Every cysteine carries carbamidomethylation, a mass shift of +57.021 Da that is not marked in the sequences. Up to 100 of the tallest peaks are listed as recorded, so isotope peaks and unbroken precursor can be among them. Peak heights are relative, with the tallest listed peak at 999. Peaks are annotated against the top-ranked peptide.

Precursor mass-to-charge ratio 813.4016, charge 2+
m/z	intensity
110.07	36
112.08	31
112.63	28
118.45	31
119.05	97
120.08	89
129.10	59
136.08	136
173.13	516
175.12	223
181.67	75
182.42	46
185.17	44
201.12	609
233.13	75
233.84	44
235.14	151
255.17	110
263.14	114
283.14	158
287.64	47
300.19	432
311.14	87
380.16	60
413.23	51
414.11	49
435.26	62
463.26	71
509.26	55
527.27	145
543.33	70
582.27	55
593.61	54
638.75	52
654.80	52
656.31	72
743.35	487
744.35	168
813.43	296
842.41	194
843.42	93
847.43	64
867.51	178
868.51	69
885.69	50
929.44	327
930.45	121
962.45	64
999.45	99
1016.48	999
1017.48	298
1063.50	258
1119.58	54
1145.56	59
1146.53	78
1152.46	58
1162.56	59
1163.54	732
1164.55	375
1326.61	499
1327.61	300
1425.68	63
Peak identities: 110.07: immonium H | 120.08: immonium F | 136.08: immonium Y | 173.13: a2 | 175.12: y1 | 201.12: b2 | 235.14: internal-VY-CO | 263.14: internal-VY | 283.14: internal-YF-CO | 300.19: b3 | 311.14: internal-YF | 413.23: y3 | 435.26: a4 | 463.26: b4 | 509.26: y4-H2O | 527.27: y4 | 582.27: y10++ | 654.80: y11-H2O++ | 656.31: y5 | 743.35: y6 | 744.35: y6 iso1 | 842.41: y7 | 843.42: y7 iso1 | 929.44: y8 | 930.45: y8 iso1 | 999.45: y9-NH3 | 1016.48: y9 | 1017.48: y9 iso1 | 1146.53: y10-NH3 | 1163.54: y10 | 1164.55: y10 iso1 | 1326.61: y11 | 1327.61: y11 iso1 | 1425.68: y12
Likeliest peptide: SLVYFSSVSENTHR [high]
Modified residues: none; Elemental formula: C71H108N20O24; Precursor mass error: +2.5 ppm; Share of listed intensity explained: 78%; Bond coverage: 11 of 13; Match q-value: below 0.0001; From protein: Protein NrdI (nrdI, P9WIZ3); Residues: 7-20; Precursor neutral mass: 1624.789 Da; Stretches of unproven order: S1-L2, T12-H13

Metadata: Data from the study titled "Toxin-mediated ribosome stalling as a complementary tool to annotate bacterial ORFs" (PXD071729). Sample origin: Mycobacterium tuberculosis H37Rv. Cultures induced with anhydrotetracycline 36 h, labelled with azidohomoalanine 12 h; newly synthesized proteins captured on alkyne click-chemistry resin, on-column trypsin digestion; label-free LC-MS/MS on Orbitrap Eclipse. The peptides come from proteins digested with trypsin. The instrument was Orbitrap Eclipse.